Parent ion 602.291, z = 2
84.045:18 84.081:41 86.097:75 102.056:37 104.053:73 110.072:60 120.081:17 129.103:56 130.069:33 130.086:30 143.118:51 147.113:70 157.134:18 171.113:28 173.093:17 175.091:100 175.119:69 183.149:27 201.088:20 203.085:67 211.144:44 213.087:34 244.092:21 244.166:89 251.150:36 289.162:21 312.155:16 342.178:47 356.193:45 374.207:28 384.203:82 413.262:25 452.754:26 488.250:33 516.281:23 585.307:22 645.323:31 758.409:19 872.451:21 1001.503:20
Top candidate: MAENLENSAPK [secure]
Mods: none
Chemical formula: C49H82N14O19S
Monoisotopic mass: 1202.5601 Da
Protein match: ER membrane protein complex subunit 1 (emc-1, H2L0C0)
Observed mass: 1202.567 Da
Annotated peaks: y1+ +K 147.113; y2+ +P 244.166; y5+ +NSA 516.281; y6+ +E 645.323; y7+ +L 758.409; y8+ +N 872.451; y9+ +E 1001.503; b2+ +MA 203.085; y1-H2O+ 129.103; y1-NH3+ 130.086; a2+ 175.091; E-H2O immonium 84.045; K-NH3 immonium 84.081; L/I immonium 86.097; E immonium 102.056; M immonium 104.053

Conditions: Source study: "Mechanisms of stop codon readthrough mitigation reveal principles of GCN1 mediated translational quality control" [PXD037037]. The study's record names Caenorhabditis elegans and Homo sapiens. Protein cleavage by trypsin. Mass spectrometer: Q Exactive HF. Fragmentation method: HCD.